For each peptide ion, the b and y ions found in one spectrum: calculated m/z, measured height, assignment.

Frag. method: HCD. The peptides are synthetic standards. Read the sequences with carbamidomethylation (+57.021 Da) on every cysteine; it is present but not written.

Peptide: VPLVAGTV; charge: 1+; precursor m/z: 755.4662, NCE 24
197.128  8.0 (b2)
219.134  1.0 (y2)
276.155  2.0 (y3)
310.213  59.0 (b3)
347.193  3.0 (y4)
409.281  91.0 (b4)
446.261  28.0 (y5)
480.318  100.0 (b5)
537.340  41.0 (b6)
559.345  6.0 (y6)
638.387  64.0 (b7)
656.398  32.0 (y7)

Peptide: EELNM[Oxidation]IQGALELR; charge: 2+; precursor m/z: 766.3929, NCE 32
175.119  37.0 (y1)
259.092  26.0 (b2)
288.203  30.0 (y2)
372.177  4.0 (b3)
417.246  13.0 (y3)
530.330  16.0 (y4)
580.808  5.0 (y10^2)
601.367  8.0 (y5)
633.255  8.0 (b5)
658.388  73.0 (y6)
786.447  100.0 (y7)
899.531  59.0 (y8)
1046.566  12.0 (y9)
1160.609  13.0 (y10)
1273.693  5.0 (y11)

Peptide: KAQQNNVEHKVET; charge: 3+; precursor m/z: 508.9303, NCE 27
110.071  10.0 (imm H)
120.066  88.0 (y1)
200.139  13.0 (b2)
228.632  1.0 (b4^2)
249.108  14.0 (y2)
285.653  11.0 (b5^2)
307.169  36.0 (y5^2)
328.198  18.0 (b3)
342.675  100.0 (b6^2)
348.177  3.0 (y3)
371.690  18.0 (y6^2)
392.209  29.0 (b7^2)
421.224  22.0 (y7^2)
456.257  15.0 (b4)
456.730  5.0 (b8^2)
476.271  39.0 (y4)
478.246  10.0 (y8^2)
525.260  22.0 (b9^2)
535.267  11.0 (y9^2)
570.299  22.0 (b5)
589.307  43.0 (b10^2)
599.297  10.0 (y10^2)
613.330  75.0 (y5)
638.841  48.0 (b11^2)
663.326  19.0 (y11^2)
684.342  86.0 (b6)
698.844  62.0 (y12^2)
703.363  85.0 (b12^2)
742.373  69.0 (y6)
783.411  16.0 (b7)
841.441  10.0 (y7)
912.453  10.0 (b8)
955.484  3.0 (y8)
1049.512  4.0 (b9)
1069.527  1.0 (y9)
1197.586  2.0 (y10)

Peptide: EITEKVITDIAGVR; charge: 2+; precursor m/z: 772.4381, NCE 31
175.119  7.9 (y1)
243.134  12.4 (b2)
331.209  4.5 (y3)
344.182  9.0 (b3)
402.246  6.7 (y4)
473.224  7.9 (b4)
515.330  30.3 (y5)
536.330  16.9 (y10^2)
600.851  4.5 (y11^2)
601.319  6.7 (b5)
630.357  12.4 (y6)
651.375  23.6 (y12^2)
700.388  24.7 (b6)
707.917  6.7 (y13^2)
731.405  50.6 (y7)
813.472  6.7 (b7)
844.489  100.0 (y8)
943.557  91.0 (y9)
1029.546  3.4 (b9)
1071.652  30.3 (y10)
1200.695  11.2 (y11)
1301.742  14.6 (y12)

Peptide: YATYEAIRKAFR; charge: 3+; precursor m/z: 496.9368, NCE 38
175.119  34.3 (y1)
235.108  25.7 (b2)
322.187  2.9 (y2)
393.224  5.7 (y3)
395.756  2.9 (y6^2)
431.275  31.4 (y7^2)
495.796  25.7 (y8^2)
521.319  11.4 (y4)
577.327  34.3 (y9^2)
627.851  100.0 (y10^2)
663.370  68.6 (y11^2)

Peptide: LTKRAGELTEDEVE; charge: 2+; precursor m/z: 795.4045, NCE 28
148.060  10.0 (y1)
215.139  3.0 (b2)
247.129  14.0 (y2)
376.171  3.0 (y3)
485.788  2.0 (b9^2)
491.198  2.0 (y4)
499.335  3.0 (b4)
550.309  6.0 (b10^2)
607.822  38.0 (b11^2)
672.344  100.0 (b12^2)
688.339  4.0 (y12^2)
721.878  79.0 (b13^2)
756.436  9.0 (b7)
869.520  11.0 (b8)
970.568  5.0 (b9)
1099.611  9.0 (b10)
1214.638  11.0 (b11)
1343.680  17.0 (b12)

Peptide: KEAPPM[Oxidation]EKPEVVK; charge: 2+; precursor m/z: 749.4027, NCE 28
147.113  14.0 (y1)
246.181  24.0 (y2)
329.182  66.0 (b3)
345.250  9.0 (y3)
426.235  7.0 (b4)
536.789  8.0 (y9^2)
571.345  24.0 (y5)
577.282  4.0 (b10^2)
585.315  100.0 (y10^2)
620.834  70.0 (y11^2)
626.816  18.0 (b11^2)
670.323  6.0 (b6)
676.350  50.0 (b12^2)
685.355  33.0 (y12^2)
699.440  13.0 (y6)
799.365  11.0 (b7)
927.460  15.0 (b8)
1024.513  8.0 (b9)
1072.571  22.0 (y9)
1153.556  8.0 (b10)
1169.623  48.0 (y10)
1240.661  18.0 (y11)
1252.624  9.0 (b11)
1351.693  11.0 (b12)
1369.703  9.0 (y12)

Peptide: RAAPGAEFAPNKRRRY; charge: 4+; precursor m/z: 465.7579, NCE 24
299.183  20.0 (b3)
403.232  40.0 (y9^3)
446.246  40.0 (y10^3)
453.257  80.0 (b5)
469.925  20.0 (y11^3)
495.291  40.0 (y7^2)
524.294  60.0 (b6)
530.810  40.0 (y8^2)
604.344  100.0 (y9^2)
653.337  40.0 (b7)
668.865  40.0 (y10^2)